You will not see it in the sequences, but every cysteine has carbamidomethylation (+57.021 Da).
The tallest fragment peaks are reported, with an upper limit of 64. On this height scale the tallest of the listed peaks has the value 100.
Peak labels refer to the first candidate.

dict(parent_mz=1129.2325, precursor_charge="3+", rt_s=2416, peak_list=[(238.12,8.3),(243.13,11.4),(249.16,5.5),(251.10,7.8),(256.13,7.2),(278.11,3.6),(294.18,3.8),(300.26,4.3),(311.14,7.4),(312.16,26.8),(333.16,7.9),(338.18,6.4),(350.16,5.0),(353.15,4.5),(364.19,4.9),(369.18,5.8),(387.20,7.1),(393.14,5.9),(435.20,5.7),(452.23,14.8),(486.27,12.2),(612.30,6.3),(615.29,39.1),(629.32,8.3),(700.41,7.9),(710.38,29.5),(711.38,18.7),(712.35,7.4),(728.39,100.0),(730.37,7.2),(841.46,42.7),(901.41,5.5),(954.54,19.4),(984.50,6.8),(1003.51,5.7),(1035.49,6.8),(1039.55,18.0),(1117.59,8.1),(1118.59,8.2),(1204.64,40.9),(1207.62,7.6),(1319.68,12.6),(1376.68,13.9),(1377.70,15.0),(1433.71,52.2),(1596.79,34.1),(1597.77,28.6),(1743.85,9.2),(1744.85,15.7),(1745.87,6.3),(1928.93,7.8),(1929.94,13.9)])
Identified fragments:
  338.18 y(2) +YR
  452.23 y(3) +N
  615.29 y(4) +Y
  841.46 y(6) +IL
  954.54 y(7) +I
  1117.59 y(8) +Y
  1204.64 y(9) +S
  1319.68 y(10) +D
  1376.68 y(11) +G
  1433.71 y(12) +G
  1596.79 y(13) +Y
  1743.85 y(14) +F
  1928.93 y(16) +GQ
  243.13 b(2) +IE
  629.32 b(6)
  728.39 b(7) +V
  1039.55 b(10) +PVD
  1207.62 b(12) +PA
  435.20 y(3)-NH3
  369.18 b(4)-H2O
  612.30 b(6)-NH3
  710.38 b(7)-H2O
  711.38 b(7)-NH3
  1118.59 b(11)-H2O
  1597.77 b(29)-NH3^2
  700.41 a(7)
  238.12 int. PAS-H2O
  251.10 int. SY
  256.13 int. PAS
  311.14 int. FY
  312.16 int. PVD
  333.16 int. GQF
  387.20 int. GSNK
  393.14 int. YGGD
  1377.70 y(11)+i
  1744.85 y(14)+i
  1929.94 y(16)+i
Assignment: IEGSNKVPVDPASYGQFYGGDSYIILYNYR
Assignment confidence: 99%
Formula: C156H225N37O48
Monoisotopic mass: 3384.6303 Da
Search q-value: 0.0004
Taxon: Cavia porcellus
Order not fixed by the main ion series: I1-E2, G3-K6, P8-D10, P11-A12, S13-Y14, G15-Q16, Y29-R30

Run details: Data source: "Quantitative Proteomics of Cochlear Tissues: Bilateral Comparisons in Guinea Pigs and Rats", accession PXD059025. Species listed for the study: Rattus norvegicus and Cavia porcellus. Conditions of this sample: run type: fraction series; material: cochlea (whole tissue); health: healthy; extract: SDS-PAGE in-gel trypsin digest; fraction: gel slice 3. Proteins were proteolysed with trypsin. Instrument: Q Exactive; fragmentation: HCD.